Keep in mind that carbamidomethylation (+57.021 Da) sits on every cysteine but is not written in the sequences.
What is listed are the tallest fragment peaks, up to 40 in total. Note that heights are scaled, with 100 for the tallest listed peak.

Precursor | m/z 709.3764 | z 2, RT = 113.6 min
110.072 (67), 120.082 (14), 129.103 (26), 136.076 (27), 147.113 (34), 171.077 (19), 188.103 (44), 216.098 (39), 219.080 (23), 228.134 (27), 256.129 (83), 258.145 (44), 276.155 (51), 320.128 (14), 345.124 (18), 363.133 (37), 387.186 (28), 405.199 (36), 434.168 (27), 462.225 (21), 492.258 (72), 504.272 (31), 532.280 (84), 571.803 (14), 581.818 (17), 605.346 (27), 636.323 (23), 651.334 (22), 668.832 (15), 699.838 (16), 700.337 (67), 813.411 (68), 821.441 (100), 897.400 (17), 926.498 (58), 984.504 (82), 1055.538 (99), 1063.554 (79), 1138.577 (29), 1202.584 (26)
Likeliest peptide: [Formyl]-NLVHIITHGEEK, 0.85; else something unlisted, 0.15
Modifications: formylation on the N-terminus
Theoretical neutral mass: 1416.7361 Da
Intensity explained: 53%
Protein's organism: Homo sapiens
Stretches of unproven order: N1-L2, I6-H8
Peaks accounted for:
110.072 67 imm. H
120.082 14 n/a
129.103 26 y1-H2O
136.076 27 n/a
147.113 34 y1
171.077 19 n/a
188.103 44 n/a
216.098 39 n/a
219.080 23 n/a
228.134 27 a2
256.129 83 b2
258.145 44 y2-H2O
276.155 51 y2
320.128 14 n/a
345.124 18 n/a
363.133 37 n/a
387.186 28 y3-H2O
405.199 36 y3
434.168 27 n/a
462.225 21 y4
492.258 72 b4
504.272 31 n/a
532.280 84 y9++
571.803 14 b10++
581.818 17 y10++
605.346 27 b5
636.323 23 b11++
651.334 22 n/a
668.832 15 n/a
699.838 16 n/a
700.337 67 n/a
813.411 68 y7
821.441 100 n/a
897.400 17 n/a
926.498 58 y8
984.504 82 n/a
1055.538 99 n/a
1063.554 79 y9
1138.577 29 n/a
1202.584 26 n/a

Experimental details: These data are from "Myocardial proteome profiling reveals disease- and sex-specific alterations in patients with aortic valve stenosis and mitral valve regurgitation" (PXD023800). Source species: Homo sapiens. Left ventricular myocardial biopsies from patients with aortic valve stenosis, mitral valve regurgitation and healthy donor hearts were profiled by label-free proteomics to find disease- and sex-specific protein changes. Individual samples were measured on an Orbitrap Fusion, and a pooled reference peptide mix from all groups was measured on a Q Exactive HF-X. Digestion protease: trypsin. The technique used to fragment the peptides was HCD.